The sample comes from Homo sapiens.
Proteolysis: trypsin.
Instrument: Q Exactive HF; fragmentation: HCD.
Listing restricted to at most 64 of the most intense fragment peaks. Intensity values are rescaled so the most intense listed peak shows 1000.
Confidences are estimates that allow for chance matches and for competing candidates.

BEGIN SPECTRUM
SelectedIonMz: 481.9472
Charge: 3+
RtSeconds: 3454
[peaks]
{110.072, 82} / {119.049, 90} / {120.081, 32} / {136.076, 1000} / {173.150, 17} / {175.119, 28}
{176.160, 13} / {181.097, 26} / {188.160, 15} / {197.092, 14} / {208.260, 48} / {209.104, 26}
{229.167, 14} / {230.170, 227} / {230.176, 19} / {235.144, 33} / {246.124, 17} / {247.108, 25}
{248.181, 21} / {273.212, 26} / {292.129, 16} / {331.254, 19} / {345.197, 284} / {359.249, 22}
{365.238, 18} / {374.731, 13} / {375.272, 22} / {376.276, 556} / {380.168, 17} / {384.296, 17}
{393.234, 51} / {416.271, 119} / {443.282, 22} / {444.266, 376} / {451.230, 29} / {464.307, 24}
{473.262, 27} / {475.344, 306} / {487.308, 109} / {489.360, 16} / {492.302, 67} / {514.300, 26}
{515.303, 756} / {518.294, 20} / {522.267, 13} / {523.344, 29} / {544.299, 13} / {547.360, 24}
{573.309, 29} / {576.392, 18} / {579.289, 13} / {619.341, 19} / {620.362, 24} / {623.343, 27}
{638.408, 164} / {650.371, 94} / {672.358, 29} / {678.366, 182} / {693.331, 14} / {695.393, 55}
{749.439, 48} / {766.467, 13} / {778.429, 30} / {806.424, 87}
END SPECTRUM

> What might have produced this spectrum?
[+229.1629]-DVAYQYVK[+229.1629]
ID confidence: confident, 99%

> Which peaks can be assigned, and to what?
136.076	imm. Y
230.170	whole tag
292.129	int(YQ)
345.197	b1
359.249	y1-NH3
376.276	y1
416.271	a2
444.266	b2
475.344	y2
487.308	a3
515.303	b3
638.408	y3
650.371	a4
678.366	b4
749.439	y4-NH3
766.467	y4
778.429	a5
806.424	b5

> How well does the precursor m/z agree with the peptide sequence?
The mass error is +1.6 ppm, as the calculated m/z is 481.9464.

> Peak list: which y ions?
y1, y2, y3 and y4.

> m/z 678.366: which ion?
m/z 678.366 corresponds to b4, i.e. the first 4 residues (DVAY), charge 1+.